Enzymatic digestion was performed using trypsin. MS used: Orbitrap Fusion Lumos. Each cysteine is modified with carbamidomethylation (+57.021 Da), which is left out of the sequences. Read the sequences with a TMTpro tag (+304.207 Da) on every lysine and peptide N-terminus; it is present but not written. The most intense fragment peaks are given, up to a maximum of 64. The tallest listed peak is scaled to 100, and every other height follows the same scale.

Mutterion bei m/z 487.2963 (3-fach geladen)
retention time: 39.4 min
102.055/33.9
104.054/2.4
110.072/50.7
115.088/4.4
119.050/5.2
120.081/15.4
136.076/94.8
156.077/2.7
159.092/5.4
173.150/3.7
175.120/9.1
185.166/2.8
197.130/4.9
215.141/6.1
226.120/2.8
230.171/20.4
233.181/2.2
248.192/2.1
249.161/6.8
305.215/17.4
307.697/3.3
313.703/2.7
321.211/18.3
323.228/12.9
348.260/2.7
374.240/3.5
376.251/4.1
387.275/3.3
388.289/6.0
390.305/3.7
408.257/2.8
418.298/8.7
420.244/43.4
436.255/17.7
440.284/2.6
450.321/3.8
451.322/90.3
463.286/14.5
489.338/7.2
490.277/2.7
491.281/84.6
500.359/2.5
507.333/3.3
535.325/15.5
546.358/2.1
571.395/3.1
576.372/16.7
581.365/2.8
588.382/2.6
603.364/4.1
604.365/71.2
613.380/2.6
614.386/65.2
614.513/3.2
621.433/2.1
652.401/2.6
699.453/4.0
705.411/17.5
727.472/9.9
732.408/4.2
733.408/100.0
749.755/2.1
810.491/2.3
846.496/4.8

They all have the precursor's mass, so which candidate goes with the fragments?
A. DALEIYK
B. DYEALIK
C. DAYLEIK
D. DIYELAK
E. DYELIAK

Answer: A

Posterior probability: 98%
Labelled peaks: y1 451.322; y2 614.386; y2++ 307.697; y3 727.472; b1 420.244; b2 491.281; b3 604.365; b4 733.408; b5 846.496; a2 463.286; a3 576.372; a4 705.411; imm(E) 102.055; imm(Y) 136.076; cleaved tag 305.215